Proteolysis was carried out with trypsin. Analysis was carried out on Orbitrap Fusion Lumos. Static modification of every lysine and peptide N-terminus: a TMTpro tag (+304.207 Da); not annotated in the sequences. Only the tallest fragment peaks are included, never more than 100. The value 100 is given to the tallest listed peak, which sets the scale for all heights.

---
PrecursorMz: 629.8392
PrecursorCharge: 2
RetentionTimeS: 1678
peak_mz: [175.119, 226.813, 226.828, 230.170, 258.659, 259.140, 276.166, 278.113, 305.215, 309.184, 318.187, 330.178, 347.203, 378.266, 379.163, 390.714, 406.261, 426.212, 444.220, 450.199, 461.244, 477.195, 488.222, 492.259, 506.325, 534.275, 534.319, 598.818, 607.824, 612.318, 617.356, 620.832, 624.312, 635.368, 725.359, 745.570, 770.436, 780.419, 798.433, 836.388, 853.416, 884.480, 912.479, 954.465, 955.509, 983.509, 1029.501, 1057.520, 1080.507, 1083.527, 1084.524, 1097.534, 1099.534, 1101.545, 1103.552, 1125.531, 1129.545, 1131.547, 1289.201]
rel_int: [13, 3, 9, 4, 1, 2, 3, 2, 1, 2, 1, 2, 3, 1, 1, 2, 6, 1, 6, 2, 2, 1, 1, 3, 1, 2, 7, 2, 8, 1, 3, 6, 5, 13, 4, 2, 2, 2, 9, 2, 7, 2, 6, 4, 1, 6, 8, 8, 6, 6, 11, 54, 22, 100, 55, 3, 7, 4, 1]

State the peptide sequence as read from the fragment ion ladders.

Since the precursor at m/z 629.8392 has charge 2+, its neutral mass is 1257.664 Da.

y ladder, starting at 19.018 for water plus a proton, read from the C-terminus:
y1 175.119: +156.101 = R
y2 276.166: +101.047 = T
y3 347.203: +71.037 = A
y4 461.244: +114.041 = N
y5 624.312: +163.068 = Y
y6 725.359: +101.047 = T
y7 853.416: +128.057 = Q
Beyond the last y ion, up to the whole peptide (MH+): 405.26 = T with the terminal +304.21

From the N-terminus, the b series, with one proton (1.007) as its origin:
b1 406.261: +405.254 = T with the terminal +304.21
b2 534.319: +128.058 = Q
b3 635.368: +101.049 = T
b4 798.433: +163.065 = Y
b5 912.479: +114.046 = N
b6 983.509: +71.030 = A
Last b ion to whole peptide (MH+, less water): 257.15 = perhaps R + T (order unknown)

Assigned peptide TQTYNATR, theoretical mass 1257.664 Da.

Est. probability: 0.99
Interpreted peaks:
175.119 y1
259.140 y2-NH3
276.166 y2
305.215 tag ion
330.178 y3-NH3
347.203 y3
378.266 a1
379.163 int. TYN
406.261 b1
444.220 y4-NH3
450.199 int. TYNA
461.244 y4
506.325 a2
534.319 b2
617.356 b3-H2O
620.832 parent-H2O²⁺
624.312 y5
635.368 b3
725.359 y6
770.436 a4
780.419 b4-H2O
798.433 b4
836.388 y7-NH3
853.416 y7
884.480 a5
912.479 b5
955.509 a6
983.509 b6